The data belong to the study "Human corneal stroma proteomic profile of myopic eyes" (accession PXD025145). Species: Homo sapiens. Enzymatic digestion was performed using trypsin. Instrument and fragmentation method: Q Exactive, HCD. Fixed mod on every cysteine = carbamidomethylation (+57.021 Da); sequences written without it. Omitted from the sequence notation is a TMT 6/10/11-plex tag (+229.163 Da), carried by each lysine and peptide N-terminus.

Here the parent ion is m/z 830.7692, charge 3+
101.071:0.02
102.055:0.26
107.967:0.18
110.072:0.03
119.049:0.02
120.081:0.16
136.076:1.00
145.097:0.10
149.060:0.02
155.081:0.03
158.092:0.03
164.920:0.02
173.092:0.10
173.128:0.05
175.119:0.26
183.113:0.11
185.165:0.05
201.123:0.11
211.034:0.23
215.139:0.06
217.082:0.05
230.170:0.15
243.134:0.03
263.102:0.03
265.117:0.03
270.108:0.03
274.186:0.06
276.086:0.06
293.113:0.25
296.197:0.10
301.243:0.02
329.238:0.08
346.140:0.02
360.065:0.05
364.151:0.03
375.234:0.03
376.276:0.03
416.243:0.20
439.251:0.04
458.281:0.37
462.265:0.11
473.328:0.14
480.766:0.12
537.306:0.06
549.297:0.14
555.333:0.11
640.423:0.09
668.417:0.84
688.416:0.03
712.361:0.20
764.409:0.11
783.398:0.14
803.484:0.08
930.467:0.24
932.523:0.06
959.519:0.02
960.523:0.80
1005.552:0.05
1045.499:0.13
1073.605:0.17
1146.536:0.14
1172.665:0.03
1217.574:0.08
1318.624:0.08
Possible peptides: {"VEPLYELVTATDFAYSSTVR": "confident, 99%"}
PTMs: only the fixed ones
Precursor mass error: -1.4 ppm
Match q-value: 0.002
Protein's organism: Homo sapiens
Observed mass: 2489.286 Da
Order not shown by the fragments: Y5-E6
Peak assignments: y1 = 175.119; y2 = 274.186; y3 = 375.234; y4 = 462.265; y5 = 549.297; y6 = 712.361; y7 = 783.398; y8 = 930.467; y9 = 1045.499; y10 = 1146.536; y11 = 1217.574; y12 = 1318.624; b1 = 329.238; b2 = 458.281; b3 = 555.333; b4 = 668.417; b6 = 960.523; b7 = 1073.605; b8 = 1172.665; y1-17 = 158.092; a1 = 301.243; a4 = 640.423; a6 = 932.523; int(TA-28) = 145.097; int(TA-18) = 155.081; int(TA) = 173.092; int(VT-28) = 173.128; int(VT-18) = 183.113; int(VT) = 201.123; int(EL-28) = 215.139; int(TD) = 217.082; int(EL) = 243.134; int(DF) = 263.102; int(YE-28) = 265.117; int(YE) = 293.113; int(TDF-18) = 346.140; int(TDF) = 364.151; immonium E = 102.055; immonium F = 120.081; immonium Y = 136.076; cleaved tag = 230.170